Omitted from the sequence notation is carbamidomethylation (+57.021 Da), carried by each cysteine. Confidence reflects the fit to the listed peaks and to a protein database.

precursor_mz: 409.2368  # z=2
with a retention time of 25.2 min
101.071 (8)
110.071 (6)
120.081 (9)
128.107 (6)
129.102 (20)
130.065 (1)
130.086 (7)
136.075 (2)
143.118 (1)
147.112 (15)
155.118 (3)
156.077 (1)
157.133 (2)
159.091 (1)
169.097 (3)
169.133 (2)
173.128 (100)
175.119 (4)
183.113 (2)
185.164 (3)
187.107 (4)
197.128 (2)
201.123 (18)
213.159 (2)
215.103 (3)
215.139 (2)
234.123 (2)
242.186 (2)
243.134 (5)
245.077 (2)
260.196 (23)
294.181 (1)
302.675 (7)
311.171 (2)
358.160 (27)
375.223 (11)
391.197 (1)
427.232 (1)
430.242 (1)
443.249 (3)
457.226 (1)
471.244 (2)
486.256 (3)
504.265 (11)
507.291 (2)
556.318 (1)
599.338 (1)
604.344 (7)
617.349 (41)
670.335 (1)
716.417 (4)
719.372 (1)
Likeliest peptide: TVIEDLK
ID confidence: 0.99
Modified residues: none | Molecular formula: C36H64N8O13 | Error: -0.3 ppm | Bond coverage: 6 of 6 | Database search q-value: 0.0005 | Neutral mass: 816.459 Da | Order not fixed by the main ion series: none
Annotation: 147.11 = y1, 260.20 = y2, 375.22 = y3, 504.27 = y4, 617.35 = y5, 716.42 = y6, 201.12 = b2, 443.25 = b4, 129.10 = y1-H2O, 130.09 = y1-NH3, 242.19 = y2-H2O, 486.26 = y4-H2O, 599.34 = y5-H2O, 183.11 = b2-H2O, 173.13 = a2, 185.16 = internal VI-CO, 213.16 = internal VI, 215.14 = internal IE-CO, 243.13 = internal IE, 245.08 = internal ED, 358.16 = internal IED, 457.23 = internal VIED, 471.24 = internal IEDL

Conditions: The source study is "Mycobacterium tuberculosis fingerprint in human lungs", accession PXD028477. Species listed for the study: Homo sapiens and Mycobacterium tuberculosis H37Rv. Digested with trypsin. Acquisition instrument: Q Exactive HF-X.